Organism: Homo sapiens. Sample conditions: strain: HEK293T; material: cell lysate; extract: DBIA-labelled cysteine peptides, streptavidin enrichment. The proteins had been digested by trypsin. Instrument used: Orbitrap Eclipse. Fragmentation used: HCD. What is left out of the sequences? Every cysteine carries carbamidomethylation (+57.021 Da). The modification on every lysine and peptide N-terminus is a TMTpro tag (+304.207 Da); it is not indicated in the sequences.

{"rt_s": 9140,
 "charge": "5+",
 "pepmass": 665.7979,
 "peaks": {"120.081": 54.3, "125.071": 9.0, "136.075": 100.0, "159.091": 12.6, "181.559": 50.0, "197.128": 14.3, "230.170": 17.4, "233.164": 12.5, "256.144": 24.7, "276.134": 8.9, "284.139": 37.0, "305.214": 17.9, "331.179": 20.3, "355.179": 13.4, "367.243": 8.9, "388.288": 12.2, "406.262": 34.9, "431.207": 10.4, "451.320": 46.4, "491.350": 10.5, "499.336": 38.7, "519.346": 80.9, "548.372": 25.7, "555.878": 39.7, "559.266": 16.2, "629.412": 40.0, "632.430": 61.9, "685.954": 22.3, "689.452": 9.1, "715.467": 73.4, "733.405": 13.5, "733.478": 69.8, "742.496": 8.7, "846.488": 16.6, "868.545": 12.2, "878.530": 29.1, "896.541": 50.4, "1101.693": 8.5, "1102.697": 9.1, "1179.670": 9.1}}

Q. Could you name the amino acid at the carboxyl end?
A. Lysine, written K.

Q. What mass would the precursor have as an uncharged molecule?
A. Mass (neutral) 3323.953 Da, computed as (m/z − 1.00728) × 5.

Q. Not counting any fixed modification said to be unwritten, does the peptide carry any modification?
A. No, none to report.

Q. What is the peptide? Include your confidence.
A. TIITYPWFQNSSVILFLNKK
Assignment confidence: 0.99

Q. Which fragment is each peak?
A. {"136.08": "Imm-Y", "519.35": "b2+", "715.47": "b4-H2O+", "733.48": "b4+", "632.43": "b3+", "120.08": "Imm-F", "896.54": "b5+", "451.32": "y1+", "629.41": "y5++", "555.88": "y4++", "499.34": "y3++", "284.14": "int. PW", "406.26": "b1+", "878.53": "b5-H2O+", "256.14": "int. PW-CO", "685.95": "y6++", "305.21": "cleaved tag", "559.27": "int. PWFQ", "159.09": "Imm-W", "868.55": "a5+", "491.35": "a2+", "431.21": "int. PWF", "1179.67": "b7+", "276.13": "int. FQ", "742.50": "y7++"}

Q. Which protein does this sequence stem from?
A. Guanine nucleotide-binding protein subunit alpha-11 (GNA11, P29992), residues 257 to 276; number of other genes with the same peptide: 1.

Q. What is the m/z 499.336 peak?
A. At m/z 499.336 the ion is y3++, which denotes the last 3 residues (NKK), charge 2+.

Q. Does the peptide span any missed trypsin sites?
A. 1, located after K19.

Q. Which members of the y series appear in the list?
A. y1, y3, y4, y5, y6 and y7.